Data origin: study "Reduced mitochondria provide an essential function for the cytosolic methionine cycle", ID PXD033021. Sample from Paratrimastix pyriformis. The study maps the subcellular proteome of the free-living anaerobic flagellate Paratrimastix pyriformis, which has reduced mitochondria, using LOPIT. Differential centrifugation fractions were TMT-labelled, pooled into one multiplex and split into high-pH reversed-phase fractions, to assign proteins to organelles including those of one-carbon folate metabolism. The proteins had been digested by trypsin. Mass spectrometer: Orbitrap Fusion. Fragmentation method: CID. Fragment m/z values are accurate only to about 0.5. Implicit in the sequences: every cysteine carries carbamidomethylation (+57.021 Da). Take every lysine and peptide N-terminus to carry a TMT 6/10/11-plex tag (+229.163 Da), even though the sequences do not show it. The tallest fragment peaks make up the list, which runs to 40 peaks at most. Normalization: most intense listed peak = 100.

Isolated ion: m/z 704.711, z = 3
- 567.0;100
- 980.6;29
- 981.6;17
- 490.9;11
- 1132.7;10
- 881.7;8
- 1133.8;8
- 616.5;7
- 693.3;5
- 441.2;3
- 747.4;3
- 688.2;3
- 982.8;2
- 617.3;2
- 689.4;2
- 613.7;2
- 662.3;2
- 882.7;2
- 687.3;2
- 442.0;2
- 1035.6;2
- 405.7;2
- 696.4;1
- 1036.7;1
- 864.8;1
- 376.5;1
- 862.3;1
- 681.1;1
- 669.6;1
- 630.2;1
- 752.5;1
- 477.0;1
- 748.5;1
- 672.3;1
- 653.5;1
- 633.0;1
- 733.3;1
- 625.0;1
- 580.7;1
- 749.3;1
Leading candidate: WAEPPAVPPSVMEGFIR [high, 90%]
Explained intensity: 76% | Protein: Multidrug resistance-associated protein (PAPYR_4685, A0ABQ8ULP3) | Residues: 564-580 | Taxon: Paratrimastix pyriformis | Stretches of unproven order: W1-A6, P9-R17
Identified fragments:
1035.6	y9
1132.7	y10
567.0	y10 2+
881.7	b6
980.6	b7
490.9	b7 2+
882.7	b6 M+1
981.6	b7 M+1
1133.8	y10 M+1